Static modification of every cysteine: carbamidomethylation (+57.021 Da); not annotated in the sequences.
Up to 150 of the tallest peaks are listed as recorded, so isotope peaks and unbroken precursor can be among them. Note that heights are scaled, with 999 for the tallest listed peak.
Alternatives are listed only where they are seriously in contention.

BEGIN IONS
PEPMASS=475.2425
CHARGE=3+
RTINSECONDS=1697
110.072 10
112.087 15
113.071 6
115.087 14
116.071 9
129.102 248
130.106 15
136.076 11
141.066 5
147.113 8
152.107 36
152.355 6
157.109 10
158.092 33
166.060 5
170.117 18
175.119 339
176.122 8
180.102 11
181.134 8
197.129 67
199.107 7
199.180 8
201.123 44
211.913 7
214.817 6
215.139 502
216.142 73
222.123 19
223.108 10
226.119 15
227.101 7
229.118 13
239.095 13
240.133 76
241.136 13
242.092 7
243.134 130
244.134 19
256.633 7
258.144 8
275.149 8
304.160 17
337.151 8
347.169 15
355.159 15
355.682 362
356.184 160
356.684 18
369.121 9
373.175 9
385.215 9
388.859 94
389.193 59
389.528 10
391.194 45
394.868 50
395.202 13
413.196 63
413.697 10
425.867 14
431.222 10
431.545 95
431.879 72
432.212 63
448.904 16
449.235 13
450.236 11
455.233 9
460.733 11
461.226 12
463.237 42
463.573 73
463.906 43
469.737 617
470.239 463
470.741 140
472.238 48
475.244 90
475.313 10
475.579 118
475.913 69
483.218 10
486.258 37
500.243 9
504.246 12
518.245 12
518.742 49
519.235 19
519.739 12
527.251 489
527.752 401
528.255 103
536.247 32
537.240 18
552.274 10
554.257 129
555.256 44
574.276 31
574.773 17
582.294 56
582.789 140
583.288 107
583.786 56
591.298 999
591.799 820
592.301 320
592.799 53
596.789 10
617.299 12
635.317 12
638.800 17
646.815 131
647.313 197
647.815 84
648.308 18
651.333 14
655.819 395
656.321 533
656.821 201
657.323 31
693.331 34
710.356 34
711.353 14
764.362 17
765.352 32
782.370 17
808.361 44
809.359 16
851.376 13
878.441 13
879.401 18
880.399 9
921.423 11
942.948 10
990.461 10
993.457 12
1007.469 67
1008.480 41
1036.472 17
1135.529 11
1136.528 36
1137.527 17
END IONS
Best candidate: LEKDLDRYSER, very high, 99%
Mass error: -3.3 ppm
Matched intensity: 83%
Backbone bonds with an ion: 10 of 10
Protein's organism: Homo sapiens
Residues the ladder does not order: none
Identified fragments: Imm-R-NH3 = 112.087; Imm-Y = 136.076; y1-H2O = 157.109; y1-NH3 = 158.092; y1 = 175.119; y1+i = 176.122; internal-DL-CO = 201.123; a2 = 215.139; a2+i = 216.142; internal-DL = 229.118; internal-EK-H2O = 240.133; internal-EK-H2O+i = 241.136; b2 = 243.134; internal-EK = 258.144; y2 = 304.160; y5-NH3^2 = 347.169; y5^2 = 355.682; y5^2+i = 356.184; y5^2+2i = 356.684; y3 = 391.194; y6^2 = 413.196; y6^2+i = 413.697; y7-H2O^2 = 460.733; y7-NH3^2 = 461.226; y7^2 = 469.737; y7^2+i = 470.239; y7^2+2i = 470.741; internal-KDLD = 472.238; prec^3 = 475.244; prec^3+i = 475.579; prec^3+2i = 475.913; b4 = 486.258; internal-DLDR = 500.243; y8-H2O^2 = 518.245; y8-NH3^2 = 518.742; y8^2 = 527.251; y8^2+i = 527.752; y8^2+2i = 528.255; y4-H2O = 536.247; b9-NH3^2 = 552.274; y4 = 554.257; y4+i = 555.256; y9-H2O^2 = 582.294; y9-NH3^2 = 582.789; y9-NH3^2+i = 583.288; y9-NH3^2+2i = 583.786; y9^2 = 591.298; y9^2+i = 591.799; y9^2+2i = 592.301; y9^2+3i = 592.799; y10-H2O^2 = 646.815; y10-H2O^2+i = 647.313; y10-H2O^2+2i = 647.815; y10^2 = 655.819; y10^2+i = 656.321; y10^2+2i = 656.821; y10^2+3i = 657.323; y5-NH3 = 693.331; y5 = 710.356; y5+i = 711.353; y6-NH3 = 808.361; y6-NH3+i = 809.359; y8-NH3 = 1036.472

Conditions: Species of origin: Homo sapiens. Protease for the digest: trypsin. Fragmentation was done with HCD.